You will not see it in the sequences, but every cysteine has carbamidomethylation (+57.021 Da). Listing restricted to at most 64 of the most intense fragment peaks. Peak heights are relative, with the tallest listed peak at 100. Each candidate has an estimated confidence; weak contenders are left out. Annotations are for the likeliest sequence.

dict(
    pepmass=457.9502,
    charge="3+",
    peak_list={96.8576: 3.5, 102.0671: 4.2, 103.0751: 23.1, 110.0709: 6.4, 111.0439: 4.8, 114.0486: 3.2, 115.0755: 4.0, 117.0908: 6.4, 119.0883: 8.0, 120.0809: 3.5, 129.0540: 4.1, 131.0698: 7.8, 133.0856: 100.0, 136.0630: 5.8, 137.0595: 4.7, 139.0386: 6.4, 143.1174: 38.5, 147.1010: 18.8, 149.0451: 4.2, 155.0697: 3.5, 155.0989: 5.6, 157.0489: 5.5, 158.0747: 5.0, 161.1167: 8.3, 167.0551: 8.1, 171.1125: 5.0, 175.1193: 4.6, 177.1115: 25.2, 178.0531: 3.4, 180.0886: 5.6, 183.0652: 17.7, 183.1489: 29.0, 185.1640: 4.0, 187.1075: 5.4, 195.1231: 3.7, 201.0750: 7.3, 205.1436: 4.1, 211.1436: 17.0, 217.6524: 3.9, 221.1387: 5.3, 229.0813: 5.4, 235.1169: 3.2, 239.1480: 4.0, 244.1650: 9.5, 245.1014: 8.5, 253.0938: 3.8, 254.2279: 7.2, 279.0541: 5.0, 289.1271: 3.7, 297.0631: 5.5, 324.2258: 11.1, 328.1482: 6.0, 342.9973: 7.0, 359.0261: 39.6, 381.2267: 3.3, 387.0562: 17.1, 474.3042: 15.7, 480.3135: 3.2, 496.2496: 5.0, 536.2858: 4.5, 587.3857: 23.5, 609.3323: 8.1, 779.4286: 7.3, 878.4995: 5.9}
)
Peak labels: 244.17 [y2], 381.23 [y3], 496.25 [y4], 609.33 [y5], 779.43 [y7], 878.50 [y8], 171.11 [b2], 143.12 [a2], 110.07 [immonium H]
Rank 1: GIPILVGLLDHPK
Certainty: probable
Close rivals: none
Modifications: none
Formula: C65H110N16O16
Theoretical neutral mass: 1370.8286 Da
Error: +0.1 ppm
Matched intensity: 14%
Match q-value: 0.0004
Precursor neutral mass: 1370.829 Da

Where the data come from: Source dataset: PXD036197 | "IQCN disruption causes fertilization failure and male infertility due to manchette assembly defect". The specimen is from Mus musculus. Recorded for this sample: strain: C57BL/6J; material: testis; time: 8 weeks of age; extract: calmodulin immunoprecipitation eluate. Peptides were produced with trypsin as the protease. Spectrometer: Q Exactive HF. Peaks come from MaxQuant's processed lists, in which most multiply charged fragments are given as 1+.